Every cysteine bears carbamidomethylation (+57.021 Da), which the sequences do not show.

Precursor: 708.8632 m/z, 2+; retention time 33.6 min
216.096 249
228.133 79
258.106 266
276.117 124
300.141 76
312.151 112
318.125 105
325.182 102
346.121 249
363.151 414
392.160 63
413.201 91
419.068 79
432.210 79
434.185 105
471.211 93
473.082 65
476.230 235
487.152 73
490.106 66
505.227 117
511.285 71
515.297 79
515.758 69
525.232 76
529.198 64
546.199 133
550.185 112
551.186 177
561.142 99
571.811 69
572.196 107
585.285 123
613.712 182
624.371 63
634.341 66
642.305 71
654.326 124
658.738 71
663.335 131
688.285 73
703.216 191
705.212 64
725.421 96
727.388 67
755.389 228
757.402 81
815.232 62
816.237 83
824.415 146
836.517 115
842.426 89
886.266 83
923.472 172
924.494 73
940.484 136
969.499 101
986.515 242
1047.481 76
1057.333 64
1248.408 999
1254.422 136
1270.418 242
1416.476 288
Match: LSETPGAVSVISQE [99%]
Formula: C60H101N15O24
Calculated monoisotopic mass: 1415.7144 Da
Matched intensity: 32%
Backbone bonds with an ion: 7 of 13
Neutral mass: 1415.712 Da
Residues whose order the peaks leave open: L1-T4, P5-G6, A7-V8, Q13-E14
Annotation: int GAV at 228.13, y2-H2O at 258.11, y2 at 276.12, b3-H2O at 312.15, y3-NH3 at 346.12, y3 at 363.15, b4-H2O at 413.20, y4 at 476.23, int PGAVSV at 511.29, b6 at 585.29, b8 at 755.39, b9-H2O at 824.42, b9 at 842.43, b10-H2O at 923.47, y10-NH3 at 969.50, y10 at 986.52

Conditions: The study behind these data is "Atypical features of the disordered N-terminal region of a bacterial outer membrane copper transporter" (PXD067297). The sample under study is from Caulobacter vibrioides NA1000. Sample conditions: strain: NA1000; medium: PYE. Digestion was done with trypsin. Data acquired on timsTOF Pro.